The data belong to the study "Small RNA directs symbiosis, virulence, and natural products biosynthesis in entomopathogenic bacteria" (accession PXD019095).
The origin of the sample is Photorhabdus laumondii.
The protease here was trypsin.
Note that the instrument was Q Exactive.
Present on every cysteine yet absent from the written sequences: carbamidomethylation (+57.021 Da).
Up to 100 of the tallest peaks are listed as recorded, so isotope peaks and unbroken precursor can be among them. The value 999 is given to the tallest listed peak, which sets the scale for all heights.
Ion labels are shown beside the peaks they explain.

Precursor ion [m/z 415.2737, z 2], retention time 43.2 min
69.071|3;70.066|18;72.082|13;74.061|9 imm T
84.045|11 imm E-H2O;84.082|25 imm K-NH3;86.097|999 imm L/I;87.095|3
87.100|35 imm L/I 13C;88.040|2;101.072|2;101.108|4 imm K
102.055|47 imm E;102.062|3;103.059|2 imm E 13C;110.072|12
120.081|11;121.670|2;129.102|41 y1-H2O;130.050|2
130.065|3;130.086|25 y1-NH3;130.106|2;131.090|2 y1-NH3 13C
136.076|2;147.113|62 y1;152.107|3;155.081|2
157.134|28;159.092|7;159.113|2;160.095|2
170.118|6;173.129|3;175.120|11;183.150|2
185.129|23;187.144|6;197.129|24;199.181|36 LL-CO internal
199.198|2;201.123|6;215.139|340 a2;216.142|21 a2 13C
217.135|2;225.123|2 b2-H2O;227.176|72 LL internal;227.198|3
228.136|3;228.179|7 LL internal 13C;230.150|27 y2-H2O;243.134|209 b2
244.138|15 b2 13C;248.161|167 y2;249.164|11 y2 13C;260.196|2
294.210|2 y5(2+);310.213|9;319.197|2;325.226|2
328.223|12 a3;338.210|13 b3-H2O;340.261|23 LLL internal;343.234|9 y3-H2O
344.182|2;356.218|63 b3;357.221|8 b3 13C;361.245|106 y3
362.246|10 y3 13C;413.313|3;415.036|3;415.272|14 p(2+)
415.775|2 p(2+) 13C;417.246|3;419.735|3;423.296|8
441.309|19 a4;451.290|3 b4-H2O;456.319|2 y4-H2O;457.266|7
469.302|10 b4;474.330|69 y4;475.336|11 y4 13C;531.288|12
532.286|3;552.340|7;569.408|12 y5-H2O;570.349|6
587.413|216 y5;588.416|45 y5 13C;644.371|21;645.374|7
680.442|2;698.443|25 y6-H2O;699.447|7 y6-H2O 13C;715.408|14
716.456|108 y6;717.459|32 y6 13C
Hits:
1. LELLLTK	0.99
Error: +1.0 ppm
Explained intensity: 90%
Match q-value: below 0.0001
From protein: Ribosomal RNA small subunit methyltransferase G (rsmG, Q7NA87)
Position in protein: 5-11
Protein's organism: Photorhabdus laumondii
Observed mass: 828.533 Da
Order not fixed by the main ion series: none